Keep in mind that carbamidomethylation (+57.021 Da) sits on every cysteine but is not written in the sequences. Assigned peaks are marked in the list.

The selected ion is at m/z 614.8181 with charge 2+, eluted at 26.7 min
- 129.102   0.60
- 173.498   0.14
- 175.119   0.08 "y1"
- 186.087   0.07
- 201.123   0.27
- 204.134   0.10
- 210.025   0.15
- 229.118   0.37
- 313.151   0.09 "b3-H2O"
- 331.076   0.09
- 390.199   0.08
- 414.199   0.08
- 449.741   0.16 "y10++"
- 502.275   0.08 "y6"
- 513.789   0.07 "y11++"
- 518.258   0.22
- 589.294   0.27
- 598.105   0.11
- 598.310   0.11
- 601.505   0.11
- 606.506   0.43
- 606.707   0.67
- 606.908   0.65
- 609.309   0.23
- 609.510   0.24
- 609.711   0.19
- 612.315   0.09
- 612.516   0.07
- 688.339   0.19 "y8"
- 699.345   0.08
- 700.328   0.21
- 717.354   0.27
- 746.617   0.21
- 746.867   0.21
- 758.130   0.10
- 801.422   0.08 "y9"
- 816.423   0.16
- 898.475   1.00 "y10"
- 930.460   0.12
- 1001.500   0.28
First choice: DSKPLGEAGAAGR 0.99
Molecular formula: C50H85N17O19; Matched intensity: 20%; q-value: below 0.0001; Protein match: Induced myeloid leukemia cell differentiation protein Mcl-1 homolog (Mcl1, P97287); Location: 176-188; Observed mass: 1227.622 Da; Stretches of unproven order: D1-S2, G6-E7, A8-G12
Likely interfering peptide: VEANVQAGAGEGK (2+), giving 204.134 y2 | 229.118 b2 | 390.199 y4 | 414.199 b4 | 518.258 y6 | 589.294 y7 | 717.354 y8 | 816.423 y9 | 930.460 y10 | 1001.500 y11

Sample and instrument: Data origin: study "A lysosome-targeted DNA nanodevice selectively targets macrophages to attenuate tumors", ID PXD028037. Sample: Mus musculus. Digest: trypsin. The fragmentation method was HCD, and the measurements were made on Orbitrap Fusion Lumos.